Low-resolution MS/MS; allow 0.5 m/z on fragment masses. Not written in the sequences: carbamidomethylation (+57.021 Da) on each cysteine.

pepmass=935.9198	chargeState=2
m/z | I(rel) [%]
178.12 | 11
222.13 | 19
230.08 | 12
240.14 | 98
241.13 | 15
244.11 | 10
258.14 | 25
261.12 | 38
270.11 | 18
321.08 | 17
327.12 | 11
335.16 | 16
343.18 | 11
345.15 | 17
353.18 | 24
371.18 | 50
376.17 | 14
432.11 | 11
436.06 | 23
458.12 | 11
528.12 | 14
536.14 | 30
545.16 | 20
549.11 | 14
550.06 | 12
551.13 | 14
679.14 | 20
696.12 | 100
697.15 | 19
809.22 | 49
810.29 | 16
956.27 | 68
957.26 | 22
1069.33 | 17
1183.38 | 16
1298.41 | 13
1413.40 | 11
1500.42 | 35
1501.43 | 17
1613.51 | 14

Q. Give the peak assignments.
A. y2 +NK (261.12); y3 +D (376.17); y4 +C (536.14); y5 +C (696.12); y6 +I (809.22); y7 +F (956.27); y8 +I (1069.33); y9 +N (1183.38); y10 +D (1298.41); y11 +D (1413.40); y12 +S (1500.42); y13 +I (1613.51); b2 +EK (258.14); b3 +I (371.18); b4 +S (458.12); y2-NH3 (244.11); y5-NH3 (679.14); b2-H2O (240.14); b3-H2O (353.18); a2 (230.08); a3 (343.18); a5 (545.16); y5 isotope (697.15); y6 isotope (810.29); y7 isotope (957.26); y12 isotope (1501.43)

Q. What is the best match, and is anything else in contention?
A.
1. EKISDDNIFICCDNK	very strong, 99%